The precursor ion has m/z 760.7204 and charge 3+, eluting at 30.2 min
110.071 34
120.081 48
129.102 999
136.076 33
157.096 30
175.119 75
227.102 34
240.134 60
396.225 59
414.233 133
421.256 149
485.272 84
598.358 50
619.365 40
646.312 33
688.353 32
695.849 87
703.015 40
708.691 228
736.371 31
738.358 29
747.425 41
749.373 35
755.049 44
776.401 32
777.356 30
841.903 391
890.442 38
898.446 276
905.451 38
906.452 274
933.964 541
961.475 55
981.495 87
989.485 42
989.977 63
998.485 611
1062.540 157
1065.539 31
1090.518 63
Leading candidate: GVKEAIYEVNRDPAMADVFR
Confidence: very strong, 99%
Modified residues: none
Formula: C100H158N28O31S
Calculated monoisotopic mass: 2279.1369 Da
Mass error: +1.1 ppm
Matched intensity: 86%
Cleavages seen: 11 of 19
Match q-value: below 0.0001
From protein: Beta-galactosidase (Amuc_1686, B2UM60)
Taxon: Akkermansia muciniphila
Measured neutral mass: 2279.139 Da
Annotated peaks:
120.081  immonium F
129.102  a2
136.076  immonium Y
157.096  b2
175.119  y1
396.225  b4-H2O
414.233  b4
421.256  y3
485.272  b5
598.358  b6
646.312  y11^2
695.849  y12^2
708.691  y18^3
738.358  y6
755.049  p-NH3^3
841.903  y14^2
898.446  y15^2
906.452  y8
933.964  y16^2
989.485  y17-H2O^2
989.977  y17-NH3^2
998.485  y17^2
1062.540  y18^2

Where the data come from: The sample material stems from Akkermansia muciniphila ATCC BAA-835. Experimental condition: strain: MucT (ATCC BAA-835); material: cells; medium: basal medium; treatment: vehicle control; time: 21 h. Digestion was done with trypsin. Spectra were recorded on Orbitrap Exploris 480 using HCD fragmentation.